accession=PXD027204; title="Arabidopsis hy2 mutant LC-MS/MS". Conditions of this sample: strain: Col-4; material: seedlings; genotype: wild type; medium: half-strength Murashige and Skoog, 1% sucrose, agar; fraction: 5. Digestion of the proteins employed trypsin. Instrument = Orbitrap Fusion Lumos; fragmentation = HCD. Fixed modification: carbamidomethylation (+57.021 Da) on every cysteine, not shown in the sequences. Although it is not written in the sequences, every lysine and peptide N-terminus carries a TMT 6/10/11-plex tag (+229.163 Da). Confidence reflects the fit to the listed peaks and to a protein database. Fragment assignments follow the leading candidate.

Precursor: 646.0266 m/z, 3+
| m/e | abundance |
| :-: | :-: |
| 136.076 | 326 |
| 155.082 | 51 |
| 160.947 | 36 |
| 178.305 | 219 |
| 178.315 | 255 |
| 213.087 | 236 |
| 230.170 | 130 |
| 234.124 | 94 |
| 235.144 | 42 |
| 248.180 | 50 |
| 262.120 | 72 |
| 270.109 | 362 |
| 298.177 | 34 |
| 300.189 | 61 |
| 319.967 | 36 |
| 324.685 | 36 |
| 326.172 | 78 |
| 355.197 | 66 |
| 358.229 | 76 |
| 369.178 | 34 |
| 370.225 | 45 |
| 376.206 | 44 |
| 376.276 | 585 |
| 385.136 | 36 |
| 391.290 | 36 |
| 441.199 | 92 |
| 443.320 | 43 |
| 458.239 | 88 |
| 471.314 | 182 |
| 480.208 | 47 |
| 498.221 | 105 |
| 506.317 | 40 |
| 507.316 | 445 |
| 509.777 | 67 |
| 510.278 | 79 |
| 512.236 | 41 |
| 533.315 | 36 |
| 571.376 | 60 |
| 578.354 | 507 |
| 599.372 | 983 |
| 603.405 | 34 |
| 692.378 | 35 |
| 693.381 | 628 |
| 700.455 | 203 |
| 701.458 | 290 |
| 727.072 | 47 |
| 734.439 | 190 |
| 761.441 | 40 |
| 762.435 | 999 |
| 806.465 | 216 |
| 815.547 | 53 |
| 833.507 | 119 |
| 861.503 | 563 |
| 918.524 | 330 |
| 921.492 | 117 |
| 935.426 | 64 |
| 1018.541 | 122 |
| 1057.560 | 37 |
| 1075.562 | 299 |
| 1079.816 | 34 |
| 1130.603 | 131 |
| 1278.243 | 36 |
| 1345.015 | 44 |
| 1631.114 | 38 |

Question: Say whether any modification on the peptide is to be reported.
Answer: The answer is no.

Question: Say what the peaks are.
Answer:
376.28 y1 +K
507.32 y2 +M
578.35 y3 +A
693.38 y4 +D
806.47 y5 +L
921.49 y6 +D
1018.54 y7 +P
509.78 y7 2+
1075.56 y8 +G
358.23 b2 +AG
471.31 b3 +L
599.37 b4 +Q
762.44 b5 +Y
861.50 b6 +V
918.52 b7 +G
1130.60 b9 +PD
1057.56 y8-H2O
443.32 a3
571.38 a4
734.44 a5
833.51 a6
155.08 internal GP
213.09 internal PD
270.11 internal GPD
326.17 internal PDL
369.18 internal VGPD
441.20 internal PDLD
512.24 internal PDLDA
136.08 imm Y
230.17 intact tag
510.28 y7 2+ isotope

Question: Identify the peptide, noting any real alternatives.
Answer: AGLQYVGPDLDAMK (very high, 99%)

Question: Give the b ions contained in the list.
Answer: b2, b3, b4, b5, b6, b7 and b9.

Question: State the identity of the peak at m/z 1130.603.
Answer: That's b9 at m/z 1130.603, in other words the first 9 residues (AGLQYVGPD), charge 1+.

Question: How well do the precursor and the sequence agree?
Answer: Compared with the calculated m/z (646.0253), the error amounts to +2.0 ppm.

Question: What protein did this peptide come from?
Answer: 26S proteasome non-ATPase regulatory subunit 11 homolog (RPN6, Q9LP45), residues 271 to 284; number of other genes with the same peptide: 1.